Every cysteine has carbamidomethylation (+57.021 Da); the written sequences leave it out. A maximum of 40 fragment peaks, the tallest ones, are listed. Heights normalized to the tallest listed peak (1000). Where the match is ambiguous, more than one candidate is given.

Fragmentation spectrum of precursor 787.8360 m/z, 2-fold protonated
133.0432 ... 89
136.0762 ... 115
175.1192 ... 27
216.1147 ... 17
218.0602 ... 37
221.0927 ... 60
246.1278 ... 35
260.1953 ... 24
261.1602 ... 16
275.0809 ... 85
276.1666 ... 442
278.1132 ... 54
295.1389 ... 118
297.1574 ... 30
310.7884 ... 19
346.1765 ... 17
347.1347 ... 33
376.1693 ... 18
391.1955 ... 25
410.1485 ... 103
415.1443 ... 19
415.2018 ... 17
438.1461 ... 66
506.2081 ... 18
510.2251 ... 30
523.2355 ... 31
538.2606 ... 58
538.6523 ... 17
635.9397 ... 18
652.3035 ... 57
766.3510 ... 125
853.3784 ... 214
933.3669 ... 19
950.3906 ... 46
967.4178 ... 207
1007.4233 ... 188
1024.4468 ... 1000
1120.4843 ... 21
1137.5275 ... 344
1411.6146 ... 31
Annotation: 175.1192 = y1 +R, 276.1666 = y2 +T, 391.1955 = y3 +D, 538.2606 = y4 +F, 652.3035 = y5 +N, 766.3510 = y6 +N, 853.3784 = y7 +S, 967.4178 = y8 +N, 1024.4468 = y9 +G, 1137.5275 = y10 +L, 1411.6146 = y13 +GGC, 221.0927 = b2 +YG, 278.1132 = b3 +G, 438.1461 = b4 +C, 950.3906 = y8-NH3, 1007.4233 = y9-NH3, 1120.4843 = y10-NH3, 410.1485 = a4, 218.0602 = int GC, 275.0809 = int GGC, 133.0432 = immonium C(cam), 136.0762 = immonium Y
Best hit: YGGCLGNSNNFDTR (very high, 99%)
Backbone bonds with an ion: 13 of 13; From protein: Hemolin (LOC113507179, A0A7E5WY89); Location: 1710-1723; Taxon: Trichoplusia ni; Residues the ladder does not order: none

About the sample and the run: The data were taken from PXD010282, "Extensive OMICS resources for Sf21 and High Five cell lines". Species listed for the study: Spodoptera frugiperda and Trichoplusia ni. Conditions of this sample: strain: High Five; material: cells; extract: tryptic peptides, high pH reversed-phase prefractionated; method: MaxQuant Andromeda peak list, HCD FTMS. The enzyme used for digestion was trypsin. Processing: isotope clusters collapsed and converted to charge 1; other peaks left as measured.